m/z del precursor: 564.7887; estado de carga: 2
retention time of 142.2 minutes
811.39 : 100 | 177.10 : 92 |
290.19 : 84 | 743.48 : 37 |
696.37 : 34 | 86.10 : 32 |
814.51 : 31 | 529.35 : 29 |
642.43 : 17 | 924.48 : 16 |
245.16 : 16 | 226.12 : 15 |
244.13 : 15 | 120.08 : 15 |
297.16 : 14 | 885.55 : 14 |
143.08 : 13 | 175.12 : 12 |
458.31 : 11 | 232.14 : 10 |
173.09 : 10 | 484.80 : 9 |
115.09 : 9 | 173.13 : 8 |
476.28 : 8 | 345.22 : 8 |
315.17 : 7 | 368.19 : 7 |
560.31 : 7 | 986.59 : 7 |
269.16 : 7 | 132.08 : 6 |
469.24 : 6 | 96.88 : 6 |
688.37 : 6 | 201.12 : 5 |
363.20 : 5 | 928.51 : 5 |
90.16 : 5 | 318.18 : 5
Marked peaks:
y7+: 811.39
a1+: 177.10
a2+: 290.19
y6+: 696.37
imm L/I: 86.10
y8+: 924.48
imm F: 120.08
y1+: 175.12
internal LS-CO: 173.13
y4+: 476.28
internal LS: 201.12
y3+: 363.20
b2+: 318.18
ID: [+57.0215]-FIDGYLSTR [85%]
Molecular formula: C51H77N13O16 | Theoretical neutral mass: 1127.5611 Da

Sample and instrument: Proteolysis was carried out with trypsin. Fragmentation: HCD; instrument: Q Exactive.